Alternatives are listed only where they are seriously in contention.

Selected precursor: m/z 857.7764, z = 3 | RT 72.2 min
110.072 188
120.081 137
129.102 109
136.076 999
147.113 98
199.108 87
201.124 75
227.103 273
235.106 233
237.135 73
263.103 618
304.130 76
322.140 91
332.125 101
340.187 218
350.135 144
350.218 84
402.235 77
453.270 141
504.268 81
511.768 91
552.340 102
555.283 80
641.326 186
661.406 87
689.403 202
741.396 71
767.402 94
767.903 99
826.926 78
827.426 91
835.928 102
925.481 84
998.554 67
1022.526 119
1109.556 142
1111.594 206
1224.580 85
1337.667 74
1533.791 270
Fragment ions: imm H (110.072), y1-H2O (129.102), imm Y (136.076), y1 (147.113), int. PE-CO (199.108), int. PE (227.103), a2 (235.106), int. VH (237.135), b2 (263.103), a3 (322.140), b3-H2O (332.125), int. PEL (340.187), b3 (350.135), int. IVH (350.218), int. PELI (453.270), y4 (504.268), y9^2+ (511.768), int. PELIV (552.340), y10^2+ (555.283), y5 (641.326), int. PELIVH (689.403), y20^3+ (741.396), y14^2+ (767.402), y14^2+ isotope (767.903), y15-H2O^2+ (826.926), y15-H2O^2+ isotope (827.426), y15^2+ (835.928), y8 (925.481), y18^2+ (998.554), y9 (1022.526), y10 (1109.556), y20^2+ (1111.594), y11 (1224.580), y12 (1337.667), y14 (1533.791)
Assignment: [+27.9949]-AYSPELIVHPVLDSPNAVHEVEK (prob. 75%) / AYS[+27.9949]PELIVHPVLDSPNAVHEVEK (prob. 5%)
The peaks do not settle the modification site.
Protein match: ATP-dependent (S)-NAD(P)H-hydrate dehydratase (NAXD, Q8IW45) | Protein positions: 118-140 | Neutral mass: 2570.307 Da

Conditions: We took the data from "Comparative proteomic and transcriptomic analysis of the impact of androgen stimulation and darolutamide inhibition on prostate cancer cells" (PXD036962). The sample is from Homo sapiens. Digestion protease: trypsin. Instrument used: Q Exactive Plus. Fragmentation used: HCD.